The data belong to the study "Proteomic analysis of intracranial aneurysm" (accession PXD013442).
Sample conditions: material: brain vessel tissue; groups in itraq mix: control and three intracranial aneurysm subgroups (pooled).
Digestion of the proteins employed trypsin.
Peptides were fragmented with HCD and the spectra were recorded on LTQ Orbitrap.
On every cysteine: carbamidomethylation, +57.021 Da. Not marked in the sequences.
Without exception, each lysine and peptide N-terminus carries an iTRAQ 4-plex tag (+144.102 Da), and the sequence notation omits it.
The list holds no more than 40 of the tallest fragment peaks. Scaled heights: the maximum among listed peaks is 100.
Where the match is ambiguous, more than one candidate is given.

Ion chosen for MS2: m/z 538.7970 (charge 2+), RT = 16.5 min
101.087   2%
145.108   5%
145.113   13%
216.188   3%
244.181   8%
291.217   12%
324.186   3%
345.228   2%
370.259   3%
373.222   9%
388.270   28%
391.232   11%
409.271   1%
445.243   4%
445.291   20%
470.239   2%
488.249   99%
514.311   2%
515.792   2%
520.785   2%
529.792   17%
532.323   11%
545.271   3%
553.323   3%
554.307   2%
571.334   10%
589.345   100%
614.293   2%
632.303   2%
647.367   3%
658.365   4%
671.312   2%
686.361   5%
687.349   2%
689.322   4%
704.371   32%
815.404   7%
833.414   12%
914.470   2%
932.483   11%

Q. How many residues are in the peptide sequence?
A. A total of 8 residues.

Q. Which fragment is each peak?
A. b1 = 244.181, y1 = 291.217, a2 = 345.228, y2-H2O = 370.259, b2 = 373.222, y2 = 388.270, y3 = 445.291, b3-H2O = 470.239, b3 = 488.249, y4-H2O = 514.311, precursor-H2O++ = 529.792, y4 = 532.323, b4 = 545.271, y5-H2O = 571.334, y5 = 589.345, b5-H2O = 614.293, b5 = 632.303, b6-H2O = 671.312, y6-H2O = 686.361, y6-NH3 = 687.349, b6 = 689.322, y6 = 704.371, y7-H2O = 815.404, y7 = 833.414

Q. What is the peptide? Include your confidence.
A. VEN[Deamidated]GSGPK, probability 0.99